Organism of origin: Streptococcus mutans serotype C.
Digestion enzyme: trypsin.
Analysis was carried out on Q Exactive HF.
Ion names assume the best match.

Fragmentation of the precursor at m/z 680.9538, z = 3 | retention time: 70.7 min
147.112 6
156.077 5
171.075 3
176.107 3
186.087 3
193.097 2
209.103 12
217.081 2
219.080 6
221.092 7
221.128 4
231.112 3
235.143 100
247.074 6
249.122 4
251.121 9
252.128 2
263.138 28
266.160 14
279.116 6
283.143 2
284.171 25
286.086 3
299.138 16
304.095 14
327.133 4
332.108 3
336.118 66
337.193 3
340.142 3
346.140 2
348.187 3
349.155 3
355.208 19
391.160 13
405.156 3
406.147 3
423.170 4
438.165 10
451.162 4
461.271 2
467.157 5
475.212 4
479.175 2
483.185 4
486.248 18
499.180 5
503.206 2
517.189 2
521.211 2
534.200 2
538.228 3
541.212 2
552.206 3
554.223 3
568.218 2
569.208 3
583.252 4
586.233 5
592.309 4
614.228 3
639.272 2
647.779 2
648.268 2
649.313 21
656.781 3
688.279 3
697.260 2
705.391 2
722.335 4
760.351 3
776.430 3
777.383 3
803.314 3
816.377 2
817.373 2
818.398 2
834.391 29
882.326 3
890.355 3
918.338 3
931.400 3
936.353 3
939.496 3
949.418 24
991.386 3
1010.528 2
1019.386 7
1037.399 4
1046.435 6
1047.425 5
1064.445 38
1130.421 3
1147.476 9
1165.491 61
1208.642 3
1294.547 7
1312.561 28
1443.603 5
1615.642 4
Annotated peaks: 147.112 y(1)+ +K, 284.171 y(2)+ +H, 355.208 y(3)+ +A, 486.248 y(4)+ +M, 649.313 y(5)+ +Y, 834.391 y(7)+ +GQ, 949.418 y(8)+ +D, 475.212 y(8)++, 1064.445 y(9)+ +D, 1165.491 y(10)+ +T, 583.252 y(10)++, 1312.561 y(11)+ +F, 656.781 y(11)++, 1443.603 y(12)+ +M, 1615.642 y(14)+ +GD, 263.138 b(2)+ +VY, 266.160 y(2)-H2O+, 931.400 y(8)-H2O+, 1046.435 y(9)-H2O+, 1047.425 y(9)-NH3+, 1147.476 y(10)-H2O+, 1294.547 y(11)-H2O+, 647.779 y(11)-H2O++, 648.268 y(11)-NH3++, 235.143 a(2)+, 186.087 GQ internal, 193.097 YG-CO internal, 209.103 AH internal, 217.081 TD internal, 219.080 DM-CO internal, 221.092 YG internal, 221.128 FT-CO internal, 231.112 FT-H2O internal, 247.074 DM internal, 249.122 FT internal, 251.121 MF-CO internal, 279.116 MF internal, 299.138 YY-CO internal, 304.095 GDM internal, 327.133 YY internal, 332.108 TDD internal, 336.118 YGD internal, 340.142 MAH internal, 423.170 QYM internal, 451.162 GDMF internal, 467.157 YGDM internal, 479.175 FTDD internal, 499.180 YYGD internal, 503.206 YMAH internal
Plausible peptides:
1. VYYGDMFTDDGQYMAHK (prob. 0.99)
Chemical formula: C91H125N21O29S2
Monoisotopic mass: 2039.8393 Da
Precursor mass error: +0.1 ppm
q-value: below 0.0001
Neutral mass: 2039.840 Da
Stretches of unproven order: V1-Y2, G4-D5, G11-Q12